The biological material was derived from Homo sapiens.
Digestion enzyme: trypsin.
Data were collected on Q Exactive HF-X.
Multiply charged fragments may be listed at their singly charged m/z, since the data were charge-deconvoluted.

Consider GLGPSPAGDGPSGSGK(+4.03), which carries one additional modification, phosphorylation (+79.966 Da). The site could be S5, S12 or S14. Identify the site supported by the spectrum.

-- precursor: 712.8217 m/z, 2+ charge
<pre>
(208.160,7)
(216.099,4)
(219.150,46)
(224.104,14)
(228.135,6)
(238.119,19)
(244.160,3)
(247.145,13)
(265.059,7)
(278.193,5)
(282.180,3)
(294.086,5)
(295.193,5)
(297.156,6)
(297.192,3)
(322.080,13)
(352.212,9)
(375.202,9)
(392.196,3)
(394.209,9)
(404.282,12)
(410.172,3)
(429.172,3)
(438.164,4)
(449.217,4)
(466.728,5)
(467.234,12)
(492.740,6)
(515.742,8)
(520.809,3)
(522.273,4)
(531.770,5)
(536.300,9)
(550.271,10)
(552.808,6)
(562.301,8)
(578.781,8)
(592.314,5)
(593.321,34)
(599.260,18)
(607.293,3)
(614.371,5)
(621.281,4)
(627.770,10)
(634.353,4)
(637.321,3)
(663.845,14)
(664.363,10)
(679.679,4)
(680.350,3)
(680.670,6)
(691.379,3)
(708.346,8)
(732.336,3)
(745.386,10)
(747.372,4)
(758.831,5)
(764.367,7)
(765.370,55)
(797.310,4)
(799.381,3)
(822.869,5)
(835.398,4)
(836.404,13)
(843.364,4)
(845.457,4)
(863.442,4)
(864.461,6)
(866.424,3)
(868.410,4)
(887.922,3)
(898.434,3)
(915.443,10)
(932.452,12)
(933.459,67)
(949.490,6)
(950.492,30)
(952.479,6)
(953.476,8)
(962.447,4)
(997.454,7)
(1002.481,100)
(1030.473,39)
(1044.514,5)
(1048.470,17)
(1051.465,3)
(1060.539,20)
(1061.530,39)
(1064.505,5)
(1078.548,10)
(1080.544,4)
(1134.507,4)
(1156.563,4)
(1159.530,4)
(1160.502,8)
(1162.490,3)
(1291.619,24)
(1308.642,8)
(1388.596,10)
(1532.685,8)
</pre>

ion(s): y7 at 593.321, y9 at 765.370 and y11 at 933.459 | fits: S5 | does not fit: S12. y7 at 593.321, y9 at 765.370 and y11 at 933.459 can be matched with the modification on S5, but not with it on S14. The modification sits at S5, so the peptide is GLGPS(+79.97)PAGDGPSGSGK(+4.03).

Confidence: confident
Peak annotations: 208.160 = y2, 228.135 = b3, 265.059 = int. PS(+79.97), 295.193 = y3, 322.080 = int. GPS(+79.97), 352.212 = y4, 394.209 = b5-H3PO4, 467.234 = y11++, 536.300 = y6, 550.271 = y13-H3PO4++, 562.301 = b7-H3PO4, 578.781 = y14-H3PO4++, 593.321 = y7, 599.260 = y13++, 627.770 = y14++, 708.346 = y8, 765.370 = y9, 836.404 = y10, 915.443 = y11-H2O, 933.459 = y11, 1002.481 = y12-H3PO4, 1156.563 = y14-H3PO4